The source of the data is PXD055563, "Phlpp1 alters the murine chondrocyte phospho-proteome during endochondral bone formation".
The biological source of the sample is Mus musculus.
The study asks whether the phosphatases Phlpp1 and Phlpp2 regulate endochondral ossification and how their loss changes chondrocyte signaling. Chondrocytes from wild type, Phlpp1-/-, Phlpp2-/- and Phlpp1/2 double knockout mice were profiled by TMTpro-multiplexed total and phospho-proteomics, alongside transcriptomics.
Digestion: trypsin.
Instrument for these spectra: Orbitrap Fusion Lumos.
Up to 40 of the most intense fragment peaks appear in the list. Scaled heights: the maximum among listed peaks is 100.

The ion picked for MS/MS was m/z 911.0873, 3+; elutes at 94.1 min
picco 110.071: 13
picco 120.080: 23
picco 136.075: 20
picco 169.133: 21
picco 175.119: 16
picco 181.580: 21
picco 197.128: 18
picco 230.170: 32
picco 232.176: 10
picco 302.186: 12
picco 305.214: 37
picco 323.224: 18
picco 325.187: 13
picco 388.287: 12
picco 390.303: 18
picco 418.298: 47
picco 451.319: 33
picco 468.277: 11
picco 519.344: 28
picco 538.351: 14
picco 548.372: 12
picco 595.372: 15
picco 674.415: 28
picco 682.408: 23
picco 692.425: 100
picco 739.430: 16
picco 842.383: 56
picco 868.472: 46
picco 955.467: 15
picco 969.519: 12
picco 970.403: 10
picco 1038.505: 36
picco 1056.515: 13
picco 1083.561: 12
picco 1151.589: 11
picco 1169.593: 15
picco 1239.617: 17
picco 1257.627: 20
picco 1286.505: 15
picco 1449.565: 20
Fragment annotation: 120.08: imm. F, 136.08: imm. Y, 175.12: y1, 305.21: intact tag, 468.28: b1, 842.38: b5, 955.47: b6, 970.40: y8, 1038.51: b7-18, 1056.52: b7, 1151.59: b8-18, 1169.59: b8, 1286.51: y12, 1449.57: y13
Candidate: (tmtpro)-YSDGDLTLIYSGGDEC(cam)SSGFQR, probable
Mods: a TMTpro tag on the N-terminus and carbamidomethylation on C16; Mass error: -0.1 ppm; Matched intensity: 33%; Observed mass: 2730.240 Da